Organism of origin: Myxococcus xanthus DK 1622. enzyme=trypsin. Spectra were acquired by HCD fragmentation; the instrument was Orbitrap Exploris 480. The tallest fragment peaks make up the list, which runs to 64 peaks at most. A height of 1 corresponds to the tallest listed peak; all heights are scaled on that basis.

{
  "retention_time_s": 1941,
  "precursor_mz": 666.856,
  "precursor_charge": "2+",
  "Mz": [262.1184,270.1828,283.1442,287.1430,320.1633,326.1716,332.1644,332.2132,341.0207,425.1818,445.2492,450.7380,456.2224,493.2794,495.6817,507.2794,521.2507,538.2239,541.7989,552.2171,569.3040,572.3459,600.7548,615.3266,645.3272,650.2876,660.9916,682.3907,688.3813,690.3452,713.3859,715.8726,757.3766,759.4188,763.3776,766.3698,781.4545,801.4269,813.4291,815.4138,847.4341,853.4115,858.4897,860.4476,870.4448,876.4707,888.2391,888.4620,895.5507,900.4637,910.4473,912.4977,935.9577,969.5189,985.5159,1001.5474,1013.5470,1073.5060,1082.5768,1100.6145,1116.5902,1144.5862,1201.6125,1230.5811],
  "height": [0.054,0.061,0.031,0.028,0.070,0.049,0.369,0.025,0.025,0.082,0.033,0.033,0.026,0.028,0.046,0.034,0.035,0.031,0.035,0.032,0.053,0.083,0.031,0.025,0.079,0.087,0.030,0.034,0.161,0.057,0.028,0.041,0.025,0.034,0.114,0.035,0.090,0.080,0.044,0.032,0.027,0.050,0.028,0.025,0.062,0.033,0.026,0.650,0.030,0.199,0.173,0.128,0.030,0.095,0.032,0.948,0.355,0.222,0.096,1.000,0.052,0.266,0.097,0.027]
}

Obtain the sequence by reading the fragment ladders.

With m/z 666.856 and charge 2+, the precursor has a neutral mass of 1331.697 Da.

y ladder from the C-terminus, baseline water + proton = 19.018:
y ion 320.1633: +301.1455 = residues left unassigned
y ion 645.3272: +325.1639 = residues left unassigned
y ion 801.4269: +156.0997 = R
y ion 888.4620: +87.0351 = S
y ion 1001.5474: +113.0854 = L/I
y ion 1100.6145: +99.0671 = V
Mass difference, last y ion to MH+: 232.09 = a gap consistent with M + T

Beginning at a proton (1.007), read the b ions from the N-terminus:
b ion 332.1644: +331.1571 = residues left unassigned
b ion 445.2492: +113.0848 = L/I
b ion 688.3813: +243.1321 = a gap consistent with D + K, or R + S
b ion 900.4637: +212.0824 = a gap consistent with D + P
b ion 1013.5470: +113.0833 = L/I
b ion 1144.5862: +131.0392 = M
b ion 1201.6125: +57.0263 = G
From the end of the b ladder to the whole peptide (MH+, less water): 113.08 = L/I

These singly charged ions give only part of the sequence: <gap 232.09>VLSR<gap 212.0824>LMGL. Each L may be isoleucine.

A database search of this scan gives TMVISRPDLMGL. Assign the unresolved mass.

- TM: calculated 232.088, observed 232.09
- PD: calculated 212.080, observed 212.0824
Total: 1331.694 Da calculated, 1331.697 Da from the precursor.

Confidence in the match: very high
Fragment annotation: 320.1633 (y3); 645.3272 (y6); 801.4269 (y7); 888.4620 (y8); 1001.5474 (y9); 1100.6145 (y10); 332.1644 (b3); 445.2492 (b4); 688.3813 (b6); 900.4637 (b8); 450.7380 (b8^2); 1013.5470 (b9); 507.2794 (b9^2); 1144.5862 (b10); 1201.6125 (b11); 870.4448 (y8-18); 1116.5902 (a10); 326.1716 (internal PDL); 456.2224 (internal SRPD)